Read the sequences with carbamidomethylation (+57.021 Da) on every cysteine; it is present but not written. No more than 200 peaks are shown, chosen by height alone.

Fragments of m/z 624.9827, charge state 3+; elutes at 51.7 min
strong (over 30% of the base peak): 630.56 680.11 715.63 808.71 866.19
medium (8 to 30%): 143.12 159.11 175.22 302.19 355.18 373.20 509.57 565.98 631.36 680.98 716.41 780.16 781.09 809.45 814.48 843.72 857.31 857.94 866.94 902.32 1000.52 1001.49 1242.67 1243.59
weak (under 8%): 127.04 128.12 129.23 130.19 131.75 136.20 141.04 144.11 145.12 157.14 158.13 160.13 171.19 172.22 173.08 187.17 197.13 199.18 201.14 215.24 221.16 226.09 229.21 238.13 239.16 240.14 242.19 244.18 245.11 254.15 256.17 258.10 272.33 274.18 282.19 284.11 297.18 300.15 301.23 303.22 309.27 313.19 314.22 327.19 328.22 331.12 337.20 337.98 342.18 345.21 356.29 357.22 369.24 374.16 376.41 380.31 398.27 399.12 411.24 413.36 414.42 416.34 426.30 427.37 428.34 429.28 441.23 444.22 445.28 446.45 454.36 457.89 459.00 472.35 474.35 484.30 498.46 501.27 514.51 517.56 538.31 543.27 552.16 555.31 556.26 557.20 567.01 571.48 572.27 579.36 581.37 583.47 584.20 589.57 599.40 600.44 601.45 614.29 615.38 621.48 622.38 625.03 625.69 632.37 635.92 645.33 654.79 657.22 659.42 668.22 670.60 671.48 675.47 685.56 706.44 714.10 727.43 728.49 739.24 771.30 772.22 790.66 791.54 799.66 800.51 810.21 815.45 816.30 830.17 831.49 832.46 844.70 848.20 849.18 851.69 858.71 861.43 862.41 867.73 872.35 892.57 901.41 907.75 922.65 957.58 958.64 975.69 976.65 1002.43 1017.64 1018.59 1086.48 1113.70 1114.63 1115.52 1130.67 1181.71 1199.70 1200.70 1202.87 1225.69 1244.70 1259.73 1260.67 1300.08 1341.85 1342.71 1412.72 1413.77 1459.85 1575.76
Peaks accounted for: y1 +R (175.22); y2 +R (331.12); y5 2+ +LWN (373.20); y6 +S (831.49); y7 +W (1017.64); y7 2+ (509.57); y8 +L (1130.67); y8 2+ (565.98); y9 +E (1259.73); y9 2+ (630.56); y10 2+ +V (680.11); y11 2+ +A (715.63); y12 2+ +E (780.16); y13 2+ +G (808.71); y14 2+ +N(+0.98) (866.19); b2 +AA (143.12); b3 +N(+0.98) (258.10); b5 +GE (444.22); b12 (1242.67); y6-NH3 (814.48); y7-NH3 (1000.52); y14-H2O 2+ or y14-NH3 2+ (857.31); imm. W (159.11); y6-NH3 isotope (815.45); y6 isotope (832.46); y7-NH3 isotope (1001.49); y7 isotope (1018.59); y9 isotope (1260.67)
Likeliest peptide: AAN(+0.98)GEAVELWSLWNRR, high
Formula: C83H125N25O25; Error: -0.8 ppm; Matched intensity: 48%; Backbone bonds with an ion: 13 of 15; Observed mass: 1871.926 Da; Order not shown by the fragments: W13-N14

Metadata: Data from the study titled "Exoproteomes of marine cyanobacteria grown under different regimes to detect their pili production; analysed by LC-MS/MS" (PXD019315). The biological material was derived from Synechococcus sp. Sample details: strain: WH7803; genotype: wild type; medium: ASW medium. Proteins were digested with trypsin. Spectra were recorded on Orbitrap Fusion using HCD fragmentation. Low-resolution MS/MS; allow 0.5 m/z on fragment masses.